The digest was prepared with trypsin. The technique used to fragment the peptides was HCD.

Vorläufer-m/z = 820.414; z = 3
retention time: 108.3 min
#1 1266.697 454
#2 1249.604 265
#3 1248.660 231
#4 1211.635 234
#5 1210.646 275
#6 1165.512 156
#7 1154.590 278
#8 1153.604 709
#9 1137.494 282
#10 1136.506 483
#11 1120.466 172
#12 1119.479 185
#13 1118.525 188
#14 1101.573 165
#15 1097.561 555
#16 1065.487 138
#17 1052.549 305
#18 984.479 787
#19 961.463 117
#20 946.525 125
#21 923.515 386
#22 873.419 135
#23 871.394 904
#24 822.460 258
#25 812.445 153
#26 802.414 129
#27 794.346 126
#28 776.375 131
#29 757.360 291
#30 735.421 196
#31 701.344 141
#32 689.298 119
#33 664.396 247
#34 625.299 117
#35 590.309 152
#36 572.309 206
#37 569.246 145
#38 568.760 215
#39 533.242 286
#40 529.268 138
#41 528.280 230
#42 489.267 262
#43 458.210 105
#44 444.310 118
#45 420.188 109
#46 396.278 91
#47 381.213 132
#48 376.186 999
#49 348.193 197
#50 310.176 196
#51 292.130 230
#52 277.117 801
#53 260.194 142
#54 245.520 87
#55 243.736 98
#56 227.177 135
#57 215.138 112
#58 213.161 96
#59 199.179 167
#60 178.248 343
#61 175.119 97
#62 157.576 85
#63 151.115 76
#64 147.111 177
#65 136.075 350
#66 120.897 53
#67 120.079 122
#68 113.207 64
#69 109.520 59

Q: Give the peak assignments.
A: [(147.111, "y1 +K"), (310.176, "y2 +Y"), (381.213, "y3 +A"), (528.280, "y4 +F"), (757.360, "y6 +ND"), (871.394, "y7 +N"), (984.479, "y8 +L"), (1097.561, "y9 +L"), (1210.646, "y10 +L"), (292.130, "b2 +YQ"), (420.188, "b3 +Q"), (1136.506, "b10"), (1249.604, "b11 +L"), (625.299, "y5-H2O"), (1119.479, "b10-NH3"), (120.079, "immonium F"), (136.075, "immonium Y")]

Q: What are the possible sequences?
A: YQQLNETMGALLLLNNDFAYK (99%)

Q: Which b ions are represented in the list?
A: b2, b3, b10 and b11.

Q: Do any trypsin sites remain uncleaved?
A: The peptide contains none.

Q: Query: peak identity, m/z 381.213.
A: The identity of the m/z 381.213 peak is y3: the last 3 residues (AYK), charge 1+.